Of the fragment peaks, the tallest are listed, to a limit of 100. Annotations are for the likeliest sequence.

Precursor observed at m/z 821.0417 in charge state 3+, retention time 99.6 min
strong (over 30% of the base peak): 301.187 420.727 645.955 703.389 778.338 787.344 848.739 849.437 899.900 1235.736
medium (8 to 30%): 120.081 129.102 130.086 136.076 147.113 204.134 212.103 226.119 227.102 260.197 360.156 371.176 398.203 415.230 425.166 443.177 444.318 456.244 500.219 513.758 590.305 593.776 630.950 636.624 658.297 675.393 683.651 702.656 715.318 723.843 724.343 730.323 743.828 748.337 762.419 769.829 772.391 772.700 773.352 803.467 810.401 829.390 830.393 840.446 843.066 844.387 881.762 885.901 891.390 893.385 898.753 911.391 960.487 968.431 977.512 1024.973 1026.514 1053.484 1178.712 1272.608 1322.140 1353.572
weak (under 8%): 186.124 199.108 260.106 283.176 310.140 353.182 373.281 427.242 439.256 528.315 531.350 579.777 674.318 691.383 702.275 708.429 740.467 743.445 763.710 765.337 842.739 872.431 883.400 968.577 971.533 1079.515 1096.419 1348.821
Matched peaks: 147.113 is y1 +K; 260.197 is y2 +L; 373.281 is y3 +L; 444.318 is y4 +A; 531.350 is y5 +S; 691.383 is y6 +C[Carbamidomethyl]; 762.419 is y7 +A; 977.512 is y9 +QS; 371.176 is b3 +C[Carbamidomethyl]PI; 500.219 is b4 +E; 748.337 is b6 +FT; 911.391 is b7 +Y; 1353.572 is b11; 129.102 is y1-18; 130.086 is y1-17; 960.487 is y9-17; 730.323 is b6-18; 893.385 is b7-18; 883.400 is a7; 120.081 is immonium F; 136.076 is immonium Y
Proposed sequence: C[Carbamidomethyl]PIEFTYPETDMQSAC[Carbamidomethyl]SALLK
Confidence: 99%
PTMs: carbamidomethylation on C1 and carbamidomethylation on C16 | Precursor mass error: +0.9 ppm | Bond coverage: 13 of 20 | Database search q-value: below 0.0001 | Residues the ladder does not order: C1-I3, F5-T6, P8-D11, Q13-S14

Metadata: Protein cleavage by trypsin. For these measurements the instrument was Orbitrap Exploris 480 and fragmentation was done by HCD.